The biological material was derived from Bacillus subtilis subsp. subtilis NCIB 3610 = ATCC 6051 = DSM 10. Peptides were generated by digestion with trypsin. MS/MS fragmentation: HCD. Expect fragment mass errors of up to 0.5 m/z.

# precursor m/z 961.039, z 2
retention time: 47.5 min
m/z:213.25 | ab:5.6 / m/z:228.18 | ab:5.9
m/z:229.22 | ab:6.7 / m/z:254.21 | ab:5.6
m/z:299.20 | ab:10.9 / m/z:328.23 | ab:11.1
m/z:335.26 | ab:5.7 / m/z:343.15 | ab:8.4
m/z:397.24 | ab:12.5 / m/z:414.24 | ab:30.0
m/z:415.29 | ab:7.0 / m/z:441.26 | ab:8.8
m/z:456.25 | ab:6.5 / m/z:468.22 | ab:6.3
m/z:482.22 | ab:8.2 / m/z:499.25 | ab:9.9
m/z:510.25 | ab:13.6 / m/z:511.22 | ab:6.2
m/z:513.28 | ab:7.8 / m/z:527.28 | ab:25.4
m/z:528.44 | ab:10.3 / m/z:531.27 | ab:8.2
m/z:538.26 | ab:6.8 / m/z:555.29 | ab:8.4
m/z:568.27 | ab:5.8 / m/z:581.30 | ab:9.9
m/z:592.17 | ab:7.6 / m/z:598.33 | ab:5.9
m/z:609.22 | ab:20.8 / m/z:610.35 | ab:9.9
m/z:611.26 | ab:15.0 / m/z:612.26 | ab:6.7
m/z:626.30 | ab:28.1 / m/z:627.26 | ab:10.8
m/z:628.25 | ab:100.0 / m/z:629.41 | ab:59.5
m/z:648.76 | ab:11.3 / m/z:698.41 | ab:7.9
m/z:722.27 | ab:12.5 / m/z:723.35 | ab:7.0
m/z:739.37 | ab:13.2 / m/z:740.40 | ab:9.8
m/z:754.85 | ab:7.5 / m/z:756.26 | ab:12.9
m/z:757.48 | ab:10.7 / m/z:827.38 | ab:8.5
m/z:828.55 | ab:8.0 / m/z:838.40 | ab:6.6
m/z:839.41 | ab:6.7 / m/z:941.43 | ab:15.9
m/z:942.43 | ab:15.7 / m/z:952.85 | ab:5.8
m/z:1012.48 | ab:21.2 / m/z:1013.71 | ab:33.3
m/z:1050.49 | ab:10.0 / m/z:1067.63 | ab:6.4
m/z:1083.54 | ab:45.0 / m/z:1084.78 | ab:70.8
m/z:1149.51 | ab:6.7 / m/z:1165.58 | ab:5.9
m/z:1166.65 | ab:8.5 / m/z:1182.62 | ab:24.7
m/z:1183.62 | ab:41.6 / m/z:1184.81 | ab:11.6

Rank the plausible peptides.
#1 ANLDLVLVAANAKPPVC(cam)R: confident

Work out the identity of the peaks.
299.20 → b3
335.26 → y2
397.24 → b4-NH3
414.24 → b4
415.29 → b4+i
499.25 → a5
510.25 → b5-NH3
511.22 → b5-NH3+i
513.28 → y4-H2O
527.28 → b5
528.44 → b5+i
531.27 → y4
598.33 → a6
609.22 → b6-NH3
610.35 → b6-NH3+i
611.26 → y5-NH3
612.26 → y5-NH3+i
626.30 → b6
627.26 → b6+i
628.25 → y5
722.27 → b7-NH3
723.35 → b7-NH3+i
739.37 → b7
756.26 → y6
827.38 → y7
838.40 → b8
941.43 → y8
1012.48 → y9
1083.54 → y10
1182.62 → y11